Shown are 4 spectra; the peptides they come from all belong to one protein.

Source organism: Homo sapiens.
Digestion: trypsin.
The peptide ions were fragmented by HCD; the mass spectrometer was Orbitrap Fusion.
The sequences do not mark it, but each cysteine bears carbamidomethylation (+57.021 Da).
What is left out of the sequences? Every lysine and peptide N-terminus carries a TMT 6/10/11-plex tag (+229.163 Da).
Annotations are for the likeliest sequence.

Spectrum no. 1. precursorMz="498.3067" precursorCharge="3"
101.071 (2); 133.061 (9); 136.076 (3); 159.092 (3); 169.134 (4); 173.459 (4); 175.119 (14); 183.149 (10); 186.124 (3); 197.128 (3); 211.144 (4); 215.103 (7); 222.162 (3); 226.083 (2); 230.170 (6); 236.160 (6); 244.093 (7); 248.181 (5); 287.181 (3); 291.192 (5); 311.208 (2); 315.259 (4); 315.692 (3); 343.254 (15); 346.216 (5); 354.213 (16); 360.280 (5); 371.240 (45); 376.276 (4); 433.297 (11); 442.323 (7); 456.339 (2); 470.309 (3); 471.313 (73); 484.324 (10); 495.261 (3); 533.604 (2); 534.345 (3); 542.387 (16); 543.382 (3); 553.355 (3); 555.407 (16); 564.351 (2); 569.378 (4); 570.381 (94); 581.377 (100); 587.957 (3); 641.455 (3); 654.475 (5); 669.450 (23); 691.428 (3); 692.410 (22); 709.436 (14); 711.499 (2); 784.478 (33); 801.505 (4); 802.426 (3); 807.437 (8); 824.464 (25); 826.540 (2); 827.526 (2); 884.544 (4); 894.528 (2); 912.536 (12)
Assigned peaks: 175.119 is y1 +R, 371.240 is y3 +PV, 186.124 is y3++, 484.324 is y4 +L, 581.377 is y5 +P, 291.192 is y5++, 709.436 is y6 +Q, 824.464 is y7 +D, 343.254 is b1 +L, 471.313 is b2 +Q, 570.381 is b3 +V, 669.450 is b4 +V, 784.478 is b5 +D, 912.536 is b6 +Q, 354.213 is y3-NH3, 564.351 is y5-NH3, 692.410 is y6-NH3, 807.437 is y7-NH3, 553.355 is b3-NH3, 894.528 is b6-H2O, 315.259 is a1, 542.387 is a3, 641.455 is a4, 884.544 is a6, 169.134 is internal PV-CO, 183.149 is internal PL-CO, 197.128 is internal PV, 211.144 is internal PL, 215.103 is internal VD, 244.093 is internal DQ, 101.071 is imm(Q), 230.170 is whole tag
Possible identities:
- LQVVDQPLPVR (confidence 0.99)

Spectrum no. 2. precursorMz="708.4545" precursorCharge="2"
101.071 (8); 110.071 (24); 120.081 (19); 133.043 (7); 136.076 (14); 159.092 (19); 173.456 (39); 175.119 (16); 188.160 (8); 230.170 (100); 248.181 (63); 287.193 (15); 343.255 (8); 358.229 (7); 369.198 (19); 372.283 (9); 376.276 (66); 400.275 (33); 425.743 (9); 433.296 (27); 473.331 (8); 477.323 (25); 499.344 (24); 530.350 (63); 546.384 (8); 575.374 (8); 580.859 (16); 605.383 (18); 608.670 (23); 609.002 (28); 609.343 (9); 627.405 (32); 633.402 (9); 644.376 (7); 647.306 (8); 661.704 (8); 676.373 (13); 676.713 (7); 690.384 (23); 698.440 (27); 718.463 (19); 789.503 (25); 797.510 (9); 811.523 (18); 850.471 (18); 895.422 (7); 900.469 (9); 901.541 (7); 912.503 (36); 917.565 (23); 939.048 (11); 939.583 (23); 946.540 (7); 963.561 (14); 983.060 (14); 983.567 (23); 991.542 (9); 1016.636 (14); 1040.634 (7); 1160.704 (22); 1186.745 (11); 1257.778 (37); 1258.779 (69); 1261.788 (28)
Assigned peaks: 376.276 is y1 +K, 477.323 is y2 +T, 605.383 is y3 +Q, 718.463 is y4 +L, 789.503 is y5 +A, 917.565 is y6 +Q, 1016.636 is y7 +V, 287.193 is b1 +G, 400.275 is b2 +L, 499.344 is b3 +V, 627.405 is b4 +Q, 698.440 is b5 +A, 811.523 is b6 +L, 939.583 is b7 +Q, 1040.634 is b8 +T, 372.283 is a2, 101.071 is imm(Q), 230.170 is whole tag
Possible identities:
- GLVQALQTK (confidence 0.99)

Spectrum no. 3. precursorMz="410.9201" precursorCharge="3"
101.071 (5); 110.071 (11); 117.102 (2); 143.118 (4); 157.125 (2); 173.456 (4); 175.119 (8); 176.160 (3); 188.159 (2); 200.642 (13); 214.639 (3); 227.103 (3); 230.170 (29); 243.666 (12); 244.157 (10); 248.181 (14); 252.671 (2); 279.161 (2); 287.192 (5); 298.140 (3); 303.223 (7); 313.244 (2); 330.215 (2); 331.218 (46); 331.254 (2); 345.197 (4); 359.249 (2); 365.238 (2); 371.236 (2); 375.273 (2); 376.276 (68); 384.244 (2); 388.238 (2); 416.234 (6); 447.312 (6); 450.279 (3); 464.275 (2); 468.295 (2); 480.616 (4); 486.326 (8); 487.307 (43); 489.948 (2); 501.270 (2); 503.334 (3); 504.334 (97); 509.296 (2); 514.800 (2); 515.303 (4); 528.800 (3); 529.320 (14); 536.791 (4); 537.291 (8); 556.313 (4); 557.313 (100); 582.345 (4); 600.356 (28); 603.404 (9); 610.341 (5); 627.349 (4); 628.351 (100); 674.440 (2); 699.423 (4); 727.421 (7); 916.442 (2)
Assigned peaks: 376.276 is y1 +K, 504.334 is y2 +Q, 252.671 is y2++, 603.404 is y3 +V, 674.440 is y4 +A, 331.218 is b1 +T, 557.313 is b3 +PE, 628.351 is b4 +A, 727.421 is b5 +V, 359.249 is y1-NH3, 486.326 is y2-H2O, 487.307 is y2-NH3, 244.157 is y2-NH3++, 610.341 is b4-H2O, 303.223 is a1, 529.320 is a3, 600.356 is a4, 699.423 is a5, 227.103 is internal PE, 298.140 is internal PEA, 101.071 is imm(Q), 230.170 is whole tag
Possible identities:
- TPEAVQK (confidence 0.99)

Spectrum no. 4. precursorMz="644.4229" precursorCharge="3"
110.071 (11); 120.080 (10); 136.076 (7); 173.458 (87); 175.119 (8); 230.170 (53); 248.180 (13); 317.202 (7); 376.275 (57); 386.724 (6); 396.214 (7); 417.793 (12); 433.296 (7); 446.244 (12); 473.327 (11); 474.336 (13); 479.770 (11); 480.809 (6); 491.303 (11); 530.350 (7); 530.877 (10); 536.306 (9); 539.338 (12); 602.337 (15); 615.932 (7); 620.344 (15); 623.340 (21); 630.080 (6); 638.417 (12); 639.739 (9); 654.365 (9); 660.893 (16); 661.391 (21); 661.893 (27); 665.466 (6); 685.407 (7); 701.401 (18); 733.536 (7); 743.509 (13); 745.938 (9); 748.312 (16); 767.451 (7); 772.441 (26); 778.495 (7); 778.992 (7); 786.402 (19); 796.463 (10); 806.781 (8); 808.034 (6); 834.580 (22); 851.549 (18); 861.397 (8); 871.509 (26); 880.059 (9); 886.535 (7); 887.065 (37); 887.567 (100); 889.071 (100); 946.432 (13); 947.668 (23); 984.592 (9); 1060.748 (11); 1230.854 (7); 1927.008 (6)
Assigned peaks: 376.275 is y1 +K, 733.536 is y2 +K, 834.580 is y3 +T, 417.793 is y3++, 947.668 is y4 +L, 474.336 is y4++, 1060.748 is y5 +L, 530.877 is y5++, 1230.854 is y7 +AV, 615.932 is y7++, 665.466 is y8++ +V, 743.509 is y10++ +GV, 808.034 is y11++ +E, 317.202 is b1 +S, 446.244 is b2 +E, 602.337 is b4 +GV, 701.401 is b5 +V, 772.441 is b6 +A, 871.509 is b7 +V, 984.592 is b8 +L, 778.495 is b11++ +LTK, 638.417 is precursor-H2O+++, 230.170 is whole tag, 778.992 is b11++ isotope
Possible identities:
- SEGVVAVLLTKK (confidence 0.99)

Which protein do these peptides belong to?
Fatty acid synthase (FASN, P49327).